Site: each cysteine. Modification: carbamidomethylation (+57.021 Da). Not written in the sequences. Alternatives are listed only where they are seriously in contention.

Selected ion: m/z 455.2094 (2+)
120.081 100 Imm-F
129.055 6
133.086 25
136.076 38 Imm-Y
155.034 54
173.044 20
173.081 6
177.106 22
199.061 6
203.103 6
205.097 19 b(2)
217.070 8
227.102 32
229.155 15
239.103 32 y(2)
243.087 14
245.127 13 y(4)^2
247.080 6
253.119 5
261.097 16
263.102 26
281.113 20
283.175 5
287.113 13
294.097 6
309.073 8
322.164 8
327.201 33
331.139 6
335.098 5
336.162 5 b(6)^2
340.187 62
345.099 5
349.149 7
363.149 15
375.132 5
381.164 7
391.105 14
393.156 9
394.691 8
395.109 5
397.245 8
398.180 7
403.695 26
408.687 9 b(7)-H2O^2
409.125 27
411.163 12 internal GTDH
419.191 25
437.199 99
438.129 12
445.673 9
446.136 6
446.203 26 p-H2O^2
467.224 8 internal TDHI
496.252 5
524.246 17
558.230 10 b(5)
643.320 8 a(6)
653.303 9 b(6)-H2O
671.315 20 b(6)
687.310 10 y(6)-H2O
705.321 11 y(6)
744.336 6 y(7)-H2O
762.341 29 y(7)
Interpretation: FGTDHIYG (confident)
PTMs: none
Matched intensity: 33%
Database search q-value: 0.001
Protein match: Alpha-N-acetylglucosaminidase (NAGLU, P54802)
Position in protein: 303-310
Protein's organism: Homo sapiens
Observed mass: 908.404 Da

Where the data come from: The biological source of the sample is Homo sapiens. The analysis was done without digesting the sample with a protease. Fragmentation technique: HCD.